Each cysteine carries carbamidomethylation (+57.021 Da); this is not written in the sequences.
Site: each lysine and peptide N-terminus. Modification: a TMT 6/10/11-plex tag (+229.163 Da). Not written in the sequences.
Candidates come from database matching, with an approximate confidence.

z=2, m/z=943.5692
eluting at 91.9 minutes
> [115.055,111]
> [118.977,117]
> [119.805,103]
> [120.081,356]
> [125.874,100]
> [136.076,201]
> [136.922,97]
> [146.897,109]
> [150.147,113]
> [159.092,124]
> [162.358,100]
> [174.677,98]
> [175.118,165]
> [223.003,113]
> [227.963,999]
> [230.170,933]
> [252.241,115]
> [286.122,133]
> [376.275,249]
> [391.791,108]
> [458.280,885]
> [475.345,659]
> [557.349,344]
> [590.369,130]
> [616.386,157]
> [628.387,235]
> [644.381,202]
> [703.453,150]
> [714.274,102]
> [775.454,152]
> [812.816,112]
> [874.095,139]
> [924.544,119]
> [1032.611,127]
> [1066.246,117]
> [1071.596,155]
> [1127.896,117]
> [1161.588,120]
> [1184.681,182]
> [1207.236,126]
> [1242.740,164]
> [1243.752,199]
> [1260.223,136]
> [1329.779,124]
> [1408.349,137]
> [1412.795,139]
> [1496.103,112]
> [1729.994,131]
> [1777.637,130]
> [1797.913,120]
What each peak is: tag ion at 230.170 | b2 at 458.280 | y2 at 475.345 | b3 at 557.349 | y1 at 376.275 | b4 at 644.381 | y9 isotope at 1243.752 | y9 at 1242.740 | a4 at 616.386 | y4 at 703.453 | y3 at 590.369 | y7 at 1032.611 | y10 at 1329.779
Plausible peptides:
1. LDVSPISEIIDVK (99%)
Precursor error: +3.2 ppm
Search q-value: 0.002
Source protein: LD07532p (wal, Q7KLW5)
Position in protein: 136-148
Species: Drosophila melanogaster

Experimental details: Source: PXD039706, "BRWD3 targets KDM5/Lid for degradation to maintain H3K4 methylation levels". The material is from Drosophila melanogaster. Conditions of this sample: material: embryos; time: 18-24 h after egg laying; extract: anti-HA immunoprecipitation; mixed conditions: BRWD3-HA IP and Oregon-R control IP, 3 replicates each. Proteins were cut into peptides with trypsin. The measurements used Orbitrap Fusion as the mass spectrometer and HCD for fragmentation.